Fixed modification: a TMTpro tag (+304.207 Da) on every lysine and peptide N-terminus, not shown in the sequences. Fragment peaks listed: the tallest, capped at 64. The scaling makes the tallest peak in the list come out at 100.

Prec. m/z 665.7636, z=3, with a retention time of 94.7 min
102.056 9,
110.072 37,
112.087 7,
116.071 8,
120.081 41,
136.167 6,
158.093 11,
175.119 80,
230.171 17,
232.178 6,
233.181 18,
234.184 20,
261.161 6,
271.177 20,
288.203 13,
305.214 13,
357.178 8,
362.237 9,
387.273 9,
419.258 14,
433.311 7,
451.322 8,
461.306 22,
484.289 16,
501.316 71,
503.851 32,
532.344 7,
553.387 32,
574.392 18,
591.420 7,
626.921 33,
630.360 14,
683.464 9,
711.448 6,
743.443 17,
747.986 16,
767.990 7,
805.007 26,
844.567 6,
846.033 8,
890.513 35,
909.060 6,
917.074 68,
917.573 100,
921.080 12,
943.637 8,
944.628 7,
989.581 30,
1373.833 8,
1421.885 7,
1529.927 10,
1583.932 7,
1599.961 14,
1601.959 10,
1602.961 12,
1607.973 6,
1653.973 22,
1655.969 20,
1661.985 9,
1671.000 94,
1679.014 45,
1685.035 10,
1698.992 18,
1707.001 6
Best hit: GVLKVFLENVIR
Confidence in the match: 0.99
PTMs: only the fixed ones; Chemical formula: C81[13C]14H161N19[15N]4O22; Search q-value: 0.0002; Measured neutral mass: 1994.269 Da; Stretches of unproven order: none
Ions assigned:
102.056 9 immonium E,
110.072 37 ?,
112.087 7 immonium R-NH3,
116.071 8 ?,
120.081 41 immonium F,
136.167 6 ?,
158.093 11 y(1)-NH3,
175.119 80 y(1),
230.171 17 ?,
232.178 6 ?,
233.181 18 ?,
234.184 20 ?,
261.161 6 int(FL),
271.177 20 y(2)-NH3,
288.203 13 y(2),
305.214 13 cleaved tag,
357.178 8 int(LEN),
362.237 9 b(1),
387.273 9 y(3),
419.258 14 ?,
433.311 7 a(2),
451.322 8 ?,
461.306 22 b(2),
484.289 16 y(4)-NH3,
501.316 71 y(4),
503.851 32 b(4)²⁺,
532.344 7 ?,
553.387 32 b(5)²⁺,
574.392 18 b(3),
591.420 7 ?,
626.921 33 b(6)²⁺,
630.360 14 y(5),
683.464 9 b(7)²⁺,
711.448 6 y(9)²⁺,
743.443 17 y(6),
747.986 16 b(8)²⁺,
767.990 7 y(10)²⁺,
805.007 26 b(9)²⁺,
844.567 6 ?,
846.033 8 b(10)-NH3²⁺,
890.513 35 y(7),
909.060 6 ?,
917.074 68 ?,
917.573 100 ?,
921.080 12 ?,
943.637 8 ?,
944.628 7 ?,
989.581 30 y(8),
1373.833 8 ?,
1421.885 7 y(9),
1529.927 10 ?,
1583.932 7 ?,
1599.961 14 ?,
1601.959 10 ?,
1602.961 12 ?,
1607.973 6 ?,
1653.973 22 ?,
1655.969 20 ?,
1661.985 9 ?,
1671.000 94 ?,
1679.014 45 ?,
1685.035 10 ?,
1698.992 18 ?,
1707.001 6 ?

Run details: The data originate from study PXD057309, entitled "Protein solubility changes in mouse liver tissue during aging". organism=Mus musculus. Recorded for this sample: run type: fraction series; material: liver; fraction: 40. The peptides come from proteins digested with trypsin. Spectra were acquired by HCD fragmentation; the instrument was Orbitrap Exploris 480.